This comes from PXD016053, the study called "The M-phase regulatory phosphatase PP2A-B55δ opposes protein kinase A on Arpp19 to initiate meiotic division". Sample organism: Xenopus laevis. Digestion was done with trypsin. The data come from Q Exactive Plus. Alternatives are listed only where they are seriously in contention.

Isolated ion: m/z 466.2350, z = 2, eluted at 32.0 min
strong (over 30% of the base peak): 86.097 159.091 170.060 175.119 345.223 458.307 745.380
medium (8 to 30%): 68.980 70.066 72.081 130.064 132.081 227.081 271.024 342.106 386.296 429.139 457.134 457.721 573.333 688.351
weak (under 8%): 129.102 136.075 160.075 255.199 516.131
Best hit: WGDDIAVR
Est. probability: 0.99
Alternatives: n/a
Modified residues: none
Elemental formula: C41H62N12O13
Calculated monoisotopic mass: 930.4559 Da
Error: -0.5 ppm
Explained intensity: 58%
Observed mass: 930.455 Da
Fragment matches: 175.119 (y1), 345.223 (y3), 458.307 (y4), 573.333 (y5), 745.380 (y7), 457.721 (precursor-NH3²⁺), 72.081 (imm. V), 86.097 (imm. L/I), 159.091 (imm. W)